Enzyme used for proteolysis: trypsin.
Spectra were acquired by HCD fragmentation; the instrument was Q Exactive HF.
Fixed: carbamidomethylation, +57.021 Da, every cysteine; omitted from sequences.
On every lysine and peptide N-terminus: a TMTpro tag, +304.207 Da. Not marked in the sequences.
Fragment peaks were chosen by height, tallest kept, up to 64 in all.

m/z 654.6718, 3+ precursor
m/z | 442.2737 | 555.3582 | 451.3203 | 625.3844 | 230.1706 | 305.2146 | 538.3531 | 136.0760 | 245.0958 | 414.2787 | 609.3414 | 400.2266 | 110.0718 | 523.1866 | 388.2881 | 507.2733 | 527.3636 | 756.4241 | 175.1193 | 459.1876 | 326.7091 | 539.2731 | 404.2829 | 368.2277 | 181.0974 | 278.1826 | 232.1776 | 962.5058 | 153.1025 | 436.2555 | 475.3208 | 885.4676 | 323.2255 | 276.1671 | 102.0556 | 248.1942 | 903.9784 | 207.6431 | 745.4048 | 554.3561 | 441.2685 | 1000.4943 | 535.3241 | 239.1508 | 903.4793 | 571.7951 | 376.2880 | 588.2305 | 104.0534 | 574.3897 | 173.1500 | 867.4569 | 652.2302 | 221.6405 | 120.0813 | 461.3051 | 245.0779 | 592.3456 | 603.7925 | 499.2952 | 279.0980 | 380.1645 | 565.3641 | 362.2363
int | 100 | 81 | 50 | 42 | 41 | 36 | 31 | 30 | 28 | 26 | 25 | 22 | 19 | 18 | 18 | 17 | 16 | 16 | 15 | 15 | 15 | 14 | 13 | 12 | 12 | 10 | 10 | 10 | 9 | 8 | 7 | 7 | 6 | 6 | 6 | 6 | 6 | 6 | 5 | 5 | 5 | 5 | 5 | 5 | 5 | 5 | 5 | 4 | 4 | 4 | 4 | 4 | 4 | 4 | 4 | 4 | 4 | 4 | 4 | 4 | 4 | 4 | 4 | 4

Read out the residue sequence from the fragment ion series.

The precursor ion (m/z 654.6718, charge 3+) has a neutral mass of 1960.994 Da.

From a start of water plus a proton (19.018), the y ions read from the C-terminal end:
y1 451.3203: +432.3025 = K(+304.21)
y2 538.3531: +87.0328 = S
y3 625.3844: +87.0313 = S
y4 756.4241: +131.0397 = M
y5 885.4676: +129.0435 = E
y6 1000.4943: +115.0267 = D
The last y ion falls 961.51 short of MH+, which corresponds to residues left unassigned

We read the b series from the N-terminus, starting from a proton (1.007):
b1 442.2737: +441.2664 = H with the terminal +304.21
b2 555.3582: +113.0845 = L/I
b? 962.5058: +407.1476 = residues left unassigned

Together the steps give HL[407.1476 Da]DEMSSK, with each open stretch written as its mass. Any L could be I.

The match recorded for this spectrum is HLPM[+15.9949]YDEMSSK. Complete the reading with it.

407.1476 Da is PM[+15.9949]Y, whose residues add up to 407.151.
Whole peptide: calculated 1960.988 Da, measured 1960.994.

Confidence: secure
Identified fragments:
102.0556: imm E
104.0534: imm M
110.0718: imm H
136.0760: imm Y
221.6405: b1^2
245.0779: internal-DE
245.0958: internal-PM[+15.9949]
278.1826: b2^2
279.0980: internal-YD
305.2146: intact tag
326.7091: b3^2
400.2266: b4^2
414.2787: a1
442.2737: b1
451.3203: y1
523.1866: internal-PM[+15.9949]YD
527.3636: a2
538.3531: y2
539.2731: b6^2
555.3582: b2
603.7925: b7^2
625.3844: y3
652.2302: internal-PM[+15.9949]YDE
756.4241: y4
867.4569: y5-H2O
885.4676: y5
962.5058: b5
1000.4943: y6